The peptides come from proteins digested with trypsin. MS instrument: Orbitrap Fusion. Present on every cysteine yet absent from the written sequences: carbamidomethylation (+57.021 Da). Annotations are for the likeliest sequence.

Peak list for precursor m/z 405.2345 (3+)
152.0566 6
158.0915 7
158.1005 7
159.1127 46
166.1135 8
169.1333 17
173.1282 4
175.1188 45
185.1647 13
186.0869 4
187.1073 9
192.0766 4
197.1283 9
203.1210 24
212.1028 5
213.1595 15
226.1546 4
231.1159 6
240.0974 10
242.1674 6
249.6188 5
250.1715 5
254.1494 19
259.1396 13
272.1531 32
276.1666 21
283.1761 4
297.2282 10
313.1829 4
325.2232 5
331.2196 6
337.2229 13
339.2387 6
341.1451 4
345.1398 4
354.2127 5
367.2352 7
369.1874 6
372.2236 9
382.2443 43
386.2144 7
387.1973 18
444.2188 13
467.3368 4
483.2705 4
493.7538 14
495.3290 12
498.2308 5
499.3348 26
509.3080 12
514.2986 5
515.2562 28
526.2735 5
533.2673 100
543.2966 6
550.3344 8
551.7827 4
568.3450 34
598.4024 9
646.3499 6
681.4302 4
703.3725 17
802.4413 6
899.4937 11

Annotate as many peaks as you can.
y(1) 175.12, y(2) 276.17, y(4) 533.27, y(5) 646.35, y(6) 703.37, y(7) 802.44, y(8) 899.49, y(9)^2 514.30, b(2) 187.11, b(6) 568.35, b(7) 681.43, y(1)-NH3 158.09, y(2)-NH3 259.14, y(3)-H2O 386.21, y(3)-NH3 387.20, y(4)-H2O 515.26, b(6)-H2O 550.33, a(2) 159.11, int(PV-CO) 169.13, int(PV) 197.13, int(KP) 226.15, int(PVG) 254.15, int(VKP) 325.22, int(PVGI) 367.24, int(KPVG) 382.24

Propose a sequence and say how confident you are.
SVKPVGIEQTR [99%]

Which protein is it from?
type I site-specific deoxyribonuclease (hsdR, Q5LPW4, Ruegeria pomeroyi), residues 242 to 252.